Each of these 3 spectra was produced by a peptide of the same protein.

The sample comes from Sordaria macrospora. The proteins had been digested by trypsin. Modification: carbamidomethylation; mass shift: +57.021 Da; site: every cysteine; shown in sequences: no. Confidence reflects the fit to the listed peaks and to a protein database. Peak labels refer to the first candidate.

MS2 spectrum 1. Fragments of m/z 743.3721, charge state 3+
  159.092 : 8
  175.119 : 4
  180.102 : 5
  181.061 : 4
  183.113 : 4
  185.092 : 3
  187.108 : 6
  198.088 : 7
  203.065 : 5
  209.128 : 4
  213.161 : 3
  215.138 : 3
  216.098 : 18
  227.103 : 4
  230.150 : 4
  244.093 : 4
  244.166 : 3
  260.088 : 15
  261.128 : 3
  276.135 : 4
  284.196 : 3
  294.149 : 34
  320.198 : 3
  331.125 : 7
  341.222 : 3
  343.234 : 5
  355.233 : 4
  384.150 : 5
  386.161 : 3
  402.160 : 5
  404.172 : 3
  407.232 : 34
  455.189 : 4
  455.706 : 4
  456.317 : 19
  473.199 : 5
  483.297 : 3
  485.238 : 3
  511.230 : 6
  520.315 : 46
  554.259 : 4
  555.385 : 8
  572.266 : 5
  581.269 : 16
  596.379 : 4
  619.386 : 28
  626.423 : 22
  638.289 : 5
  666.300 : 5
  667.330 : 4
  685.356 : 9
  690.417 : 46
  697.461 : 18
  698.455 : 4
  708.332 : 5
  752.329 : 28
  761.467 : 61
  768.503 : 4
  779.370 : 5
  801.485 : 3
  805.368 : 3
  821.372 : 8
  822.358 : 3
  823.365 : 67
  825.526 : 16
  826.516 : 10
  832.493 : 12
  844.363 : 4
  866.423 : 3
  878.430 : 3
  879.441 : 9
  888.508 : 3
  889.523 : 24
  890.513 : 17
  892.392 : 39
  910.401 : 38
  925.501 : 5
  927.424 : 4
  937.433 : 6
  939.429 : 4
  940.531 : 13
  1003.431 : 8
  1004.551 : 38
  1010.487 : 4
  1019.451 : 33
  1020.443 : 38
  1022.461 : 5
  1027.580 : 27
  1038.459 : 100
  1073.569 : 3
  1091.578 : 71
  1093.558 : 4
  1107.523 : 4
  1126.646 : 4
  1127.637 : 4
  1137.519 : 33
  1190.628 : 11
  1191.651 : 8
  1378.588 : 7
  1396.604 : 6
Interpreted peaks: {"187.108": "internal-VS", "198.088": "internal-SQ-H2O", "203.065": "internal-SD", "213.161": "internal-VL", "216.098": "internal-SQ", "230.150": "y2-CH4SO", "244.093": "internal-DGA", "260.088": "b3", "261.128": "internal-LM(+15.99)", "276.135": "y2-H2O", "284.196": "internal-AVL", "294.149": "y2", "331.125": "internal-SDGA", "343.234": "y3-CH4SO", "355.233": "internal-AAVL", "407.232": "y3", "455.706": "b10^2", "456.317": "y4-CH4SO", "511.230": "b11-NH3^2", "520.315": "y4", "555.385": "y5-CH4SO", "581.269": "b6", "619.386": "y5", "626.423": "y6-CH4SO", "638.289": "b7", "690.417": "y6", "697.461": "y7-CH4SO", "752.329": "b8", "761.467": "y7", "805.368": "b18^2", "823.365": "b9", "832.493": "y8", "889.523": "y9", "892.392": "b10-H2O", "910.401": "b10", "1004.551": "y10", "1020.443": "b11-H2O", "1027.580": "y11-CH4SO", "1038.459": "b11", "1073.569": "y11-H2O", "1091.578": "y11", "1126.646": "y12-CH4SO", "1137.519": "b12", "1190.628": "y12", "1378.588": "b15-H2O", "1396.604": "b15"}
Proposed sequence: DGSIHAGNASQVSDGAAAVLLM(+15.99)K
Confidence: 99%

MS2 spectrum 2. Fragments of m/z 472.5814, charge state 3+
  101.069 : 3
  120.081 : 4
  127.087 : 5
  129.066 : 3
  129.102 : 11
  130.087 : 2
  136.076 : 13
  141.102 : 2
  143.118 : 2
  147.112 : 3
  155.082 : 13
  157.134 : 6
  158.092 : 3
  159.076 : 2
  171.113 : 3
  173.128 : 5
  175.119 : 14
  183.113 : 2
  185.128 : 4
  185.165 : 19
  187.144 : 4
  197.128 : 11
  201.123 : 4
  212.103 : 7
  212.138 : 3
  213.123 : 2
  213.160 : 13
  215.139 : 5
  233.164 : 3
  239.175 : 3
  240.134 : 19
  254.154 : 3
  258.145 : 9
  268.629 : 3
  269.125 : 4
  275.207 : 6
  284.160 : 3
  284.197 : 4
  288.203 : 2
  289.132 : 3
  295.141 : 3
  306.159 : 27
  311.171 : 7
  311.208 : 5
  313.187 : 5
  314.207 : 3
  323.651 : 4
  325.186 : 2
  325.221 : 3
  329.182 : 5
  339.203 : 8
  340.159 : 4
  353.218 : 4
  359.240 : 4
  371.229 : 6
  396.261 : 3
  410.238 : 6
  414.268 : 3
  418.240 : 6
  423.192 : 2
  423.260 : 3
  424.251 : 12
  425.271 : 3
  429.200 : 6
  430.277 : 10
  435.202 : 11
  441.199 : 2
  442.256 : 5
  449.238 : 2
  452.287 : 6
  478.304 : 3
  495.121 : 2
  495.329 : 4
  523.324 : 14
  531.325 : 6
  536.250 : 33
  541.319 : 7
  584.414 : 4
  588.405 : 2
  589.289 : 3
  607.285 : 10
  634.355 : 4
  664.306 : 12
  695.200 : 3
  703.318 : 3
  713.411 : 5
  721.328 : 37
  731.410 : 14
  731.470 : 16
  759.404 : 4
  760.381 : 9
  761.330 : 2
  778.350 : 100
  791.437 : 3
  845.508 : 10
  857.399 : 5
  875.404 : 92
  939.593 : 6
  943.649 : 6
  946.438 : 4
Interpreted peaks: {"101.069": "internal-GA-CO", "127.087": "internal-PG-CO", "129.066": "internal-GA", "129.102": "a2", "155.082": "internal-PG", "157.134": "internal-LA-CO", "158.092": "y1-NH3", "159.076": "internal-GT", "173.128": "internal-TV-CO", "175.119": "y1", "183.113": "internal-TV-H2O", "185.128": "internal-LA", "185.165": "internal-VL-CO", "201.123": "internal-TV", "212.103": "internal-PGG", "213.160": "internal-VL", "240.134": "b3-H2O", "258.145": "b3", "268.629": "y4^2", "269.125": "internal-PGGG", "284.197": "internal-VLA", "289.132": "y2-NH3", "295.141": "y5-H2O^2", "306.159": "y2", "314.207": "internal-TVL", "323.651": "y6-H2O^2", "339.203": "b4-H2O", "340.159": "internal-PGGGA", "371.229": "internal-GTVL", "429.200": "y9-H2O^2", "435.202": "y3", "452.287": "b5-H2O", "523.324": "b6-H2O", "536.250": "y4", "607.285": "y5", "664.306": "y6", "703.318": "y7-H2O", "721.328": "y7", "761.330": "y8-NH3", "778.350": "y8", "791.437": "b10-H2O", "857.399": "y9-H2O", "875.404": "y9", "946.438": "y10"}
Proposed sequence: VGTVLAPGGGATEMR
Confidence: 99%

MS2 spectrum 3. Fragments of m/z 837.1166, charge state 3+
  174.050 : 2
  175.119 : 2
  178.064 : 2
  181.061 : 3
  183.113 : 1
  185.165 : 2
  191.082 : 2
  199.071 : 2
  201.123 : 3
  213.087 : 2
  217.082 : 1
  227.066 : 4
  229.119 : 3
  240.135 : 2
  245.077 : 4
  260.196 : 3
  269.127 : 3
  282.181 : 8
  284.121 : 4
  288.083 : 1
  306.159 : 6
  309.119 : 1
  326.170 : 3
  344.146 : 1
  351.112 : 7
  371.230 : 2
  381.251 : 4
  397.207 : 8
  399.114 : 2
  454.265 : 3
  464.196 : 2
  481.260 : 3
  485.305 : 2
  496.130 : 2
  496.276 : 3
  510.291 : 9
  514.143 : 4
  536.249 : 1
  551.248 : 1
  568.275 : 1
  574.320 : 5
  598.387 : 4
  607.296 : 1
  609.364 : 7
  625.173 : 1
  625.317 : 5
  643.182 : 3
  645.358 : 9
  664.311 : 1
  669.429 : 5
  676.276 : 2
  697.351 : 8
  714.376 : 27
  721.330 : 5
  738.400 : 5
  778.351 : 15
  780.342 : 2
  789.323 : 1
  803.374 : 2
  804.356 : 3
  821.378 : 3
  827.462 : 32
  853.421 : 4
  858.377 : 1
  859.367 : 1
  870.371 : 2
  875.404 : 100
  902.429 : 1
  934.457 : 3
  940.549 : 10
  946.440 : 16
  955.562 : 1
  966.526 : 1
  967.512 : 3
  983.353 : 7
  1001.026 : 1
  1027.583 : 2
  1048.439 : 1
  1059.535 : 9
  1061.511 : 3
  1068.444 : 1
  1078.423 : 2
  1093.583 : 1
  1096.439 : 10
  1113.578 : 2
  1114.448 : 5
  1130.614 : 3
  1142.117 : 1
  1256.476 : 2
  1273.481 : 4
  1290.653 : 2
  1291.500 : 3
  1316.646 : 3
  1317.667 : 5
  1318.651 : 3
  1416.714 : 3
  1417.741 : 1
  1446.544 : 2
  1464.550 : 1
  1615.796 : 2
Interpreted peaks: {"175.119": "y1", "201.123": "a2", "213.087": "internal-DP", "217.082": "internal-ED-CO", "227.066": "internal-ED-H2O", "229.119": "b2", "245.077": "internal-ED", "282.181": "internal-PAL", "306.159": "y2", "326.170": "b3", "344.146": "internal-VED", "371.230": "internal-GTVL", "381.251": "internal-PALV", "397.207": "b4", "510.291": "b5", "536.249": "y4", "609.364": "b6", "625.317": "internal-PALVED", "664.311": "y6", "721.330": "y7", "738.400": "b7", "778.351": "y8", "853.421": "b8", "858.377": "y9-NH3", "875.404": "y9", "946.440": "y10", "1059.535": "y11", "1093.583": "b23-H2O^2"}
Proposed sequence: IDPALVEDIKVGTVLAPGGGATEMR
Confidence: 99%

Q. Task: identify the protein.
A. acetyl-CoA C-acyltransferase (SMACR_03432, A0A8S8ZM99).

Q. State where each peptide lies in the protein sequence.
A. IDPALVEDIKVGTVLAPGGGATEMR (74-98), VGTVLAPGGGATEMR (84-98), DGSIHAGNASQVSDGAAAVLLMK (265-287).

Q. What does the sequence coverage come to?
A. Of the 419 residues in the protein, the peptides cover 48, or 11%.